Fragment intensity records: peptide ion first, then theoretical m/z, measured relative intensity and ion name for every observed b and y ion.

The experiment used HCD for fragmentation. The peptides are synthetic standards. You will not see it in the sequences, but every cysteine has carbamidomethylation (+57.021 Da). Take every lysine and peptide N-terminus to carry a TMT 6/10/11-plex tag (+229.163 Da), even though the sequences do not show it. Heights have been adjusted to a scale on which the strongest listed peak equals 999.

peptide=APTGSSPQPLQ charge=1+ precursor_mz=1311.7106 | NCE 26
147.076:10 y1
301.207:100 b1
357.213:140 y3
499.308:70 b3
556.329:50 b4
582.325:230 y5
643.361:160 b5
669.357:70 y6
730.393:609 b6
813.410:20 y8
827.446:10 b7
914.458:10 y9
955.505:999 b8
1011.511:929 y10
1052.557:30 b9
1165.641:599 b10

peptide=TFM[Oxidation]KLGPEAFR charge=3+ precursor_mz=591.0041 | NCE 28
175.119:999 y1
322.187:60 y2
331.218:300 b1
393.224:809 y3
478.286:110 b2
491.793:230 b4 2+
548.335:609 b5 2+
573.845:200 y8 2+
576.846:729 b6 2+
619.320:170 y5
647.363:90 y9 2+
676.341:270 y6
689.894:809 b8 2+
720.897:190 y10 2+
725.412:500 b9 2+
789.425:130 y7
798.947:470 b10 2+

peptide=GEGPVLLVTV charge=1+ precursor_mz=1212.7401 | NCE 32
219.134:10 y2
287.192:60 b1
416.234:280 b2
473.256:200 b3
570.308:80 b4
669.377:689 b5
782.461:999 b6
895.545:899 b7
994.613:490 b8
1095.661:110 b9

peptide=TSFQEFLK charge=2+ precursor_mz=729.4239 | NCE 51
331.218:979 b1
376.276:500 y1
418.250:999 b2
489.360:160 y2
565.318:400 b3
636.428:50 y3
693.377:320 b4
765.471:20 y4
822.419:120 b5

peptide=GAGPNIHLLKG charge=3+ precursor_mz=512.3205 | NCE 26
398.766:348 y5 2+
415.250:87 b3
433.297:348 y2
438.748:999 b7 2+
495.290:608 b8 2+
546.381:912 y3
551.832:174 b9 2+
626.346:478 b5
659.465:869 y4
739.430:825 b6
796.524:261 y5

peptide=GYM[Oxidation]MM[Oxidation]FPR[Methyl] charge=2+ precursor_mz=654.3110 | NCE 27
189.135:320 y1
286.187:430 y2
287.192:200 b1
433.256:170 y3
450.255:260 b2
597.290:190 b3
711.332:190 y5
728.331:220 b4
875.366:380 b5
1022.435:999 b6

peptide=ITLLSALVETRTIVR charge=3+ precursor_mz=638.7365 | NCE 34
175.119:999 y1
274.187:30 y2
343.254:370 b1
373.238:739 y6 2+
387.271:50 y3
444.302:110 b2
488.319:110 y4
557.386:240 b3
579.354:30 y10 2+
622.870:120 y11 2+
670.470:170 b4
679.412:120 y12 2+
713.945:130 b11 2+
735.954:130 y13 2+
745.468:80 y6
757.502:250 b5
764.469:190 b12 2+
786.478:599 y14 2+
821.011:280 b13 2+
828.539:460 b6
870.545:579 b14 2+
874.510:50 y7
941.623:260 b7
1040.692:60 b8
1169.734:100 b9

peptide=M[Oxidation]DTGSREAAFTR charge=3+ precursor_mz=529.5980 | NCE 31
175.119:101 y1
423.235:25 y3
447.221:25 b6 2+
492.233:215 b2
494.272:63 y4
497.757:63 y9 2+
548.281:999 y10 2+
565.309:63 y5
582.779:51 b9 2+
605.794:51 y11 2+
650.302:13 b4
656.314:63 b10 2+
694.352:89 y6
706.838:76 b11 2+